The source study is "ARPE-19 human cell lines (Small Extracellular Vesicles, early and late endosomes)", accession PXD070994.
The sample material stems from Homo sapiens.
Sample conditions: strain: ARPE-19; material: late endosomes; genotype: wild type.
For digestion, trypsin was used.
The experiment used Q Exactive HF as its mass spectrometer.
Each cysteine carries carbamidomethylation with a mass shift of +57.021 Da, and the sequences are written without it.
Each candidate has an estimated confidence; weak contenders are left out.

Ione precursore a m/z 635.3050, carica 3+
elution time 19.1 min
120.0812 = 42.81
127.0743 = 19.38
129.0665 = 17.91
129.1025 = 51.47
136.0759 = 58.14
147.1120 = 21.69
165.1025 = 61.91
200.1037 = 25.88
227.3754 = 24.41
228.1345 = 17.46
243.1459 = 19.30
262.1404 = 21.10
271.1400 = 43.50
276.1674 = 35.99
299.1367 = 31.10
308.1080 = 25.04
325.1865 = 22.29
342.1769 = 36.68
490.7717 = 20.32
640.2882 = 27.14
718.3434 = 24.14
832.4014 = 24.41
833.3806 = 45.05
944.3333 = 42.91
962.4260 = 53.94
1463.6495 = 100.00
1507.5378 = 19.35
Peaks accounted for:
m/z 129.0665: b2
m/z 129.1025: y1-18
m/z 147.1120: y1
m/z 200.1037: b3
m/z 243.1459: a4
m/z 262.1404: y2
m/z 271.1400: b4
m/z 299.1367: internal SGPG
m/z 342.1769: b5
m/z 640.2882: y16(2+)
m/z 1463.6495: y18
Top hit: GAAAAVPSGPGAHGGGGGGGAQDK (fairly high)
Molecular formula: C77H122N28O29 | Precursor error: -0.0 ppm | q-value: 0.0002 | Protein: BTB/POZ domain-containing protein KCTD8 (KCTD8, Q6ZWB6) | Measured neutral mass: 1902.893 Da